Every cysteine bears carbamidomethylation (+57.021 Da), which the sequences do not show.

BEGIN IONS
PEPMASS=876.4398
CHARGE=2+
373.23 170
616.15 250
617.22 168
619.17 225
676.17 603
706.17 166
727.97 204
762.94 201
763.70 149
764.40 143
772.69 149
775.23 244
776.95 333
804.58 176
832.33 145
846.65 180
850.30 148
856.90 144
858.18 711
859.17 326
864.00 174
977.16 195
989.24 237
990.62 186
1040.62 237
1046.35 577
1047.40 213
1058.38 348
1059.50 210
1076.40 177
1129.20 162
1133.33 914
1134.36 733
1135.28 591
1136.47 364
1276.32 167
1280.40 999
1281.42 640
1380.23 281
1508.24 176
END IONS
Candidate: DQEVFSGLTVAEITDK, almost certain
Mods: none; Calculated mass: 1750.8625 Da; Precursor error: +1.4 ppm; Bond coverage: 7 of 15; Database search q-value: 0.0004; Source protein: Desiccation-related protein PCC13-62 (KP509_19G026400, A0A8T2SIP3); Protein positions: 220-235; Taxon: Ceratopteris richardii; Measured neutral mass: 1750.865 Da
Fragment assignments: {"b(5)": 619.17, "y(6)": 676.17, "b(6)": 706.17, "b(7)": 762.94, "y(7)": 775.23, "b(8)-18": 858.18, "b(8)-18+i": 859.17, "b(9)": 977.16, "y(9)": 989.24, "y(10)": 1046.35, "y(10)+i": 1047.40, "b(10)-18": 1058.38, "b(10)-18+i": 1059.50, "b(10)": 1076.40, "b(11)-18": 1129.20, "y(11)": 1133.33, "y(11)+i": 1134.36, "b(12)": 1276.32, "y(12)": 1280.40, "y(12)+i": 1281.42}

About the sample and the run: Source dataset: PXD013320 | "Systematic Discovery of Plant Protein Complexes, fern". The sample was sourced from Ceratopteris richardii. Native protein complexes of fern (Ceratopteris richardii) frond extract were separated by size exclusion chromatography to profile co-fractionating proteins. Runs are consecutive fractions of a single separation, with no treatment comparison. Sample details: run type: fraction series; material: frond extract; extract: native extract, size exclusion chromatography. The digest was prepared with trypsin. Measurements were performed with Orbitrap Fusion as the instrument. Fragment masses are of low resolution, good to about 0.5 m/z.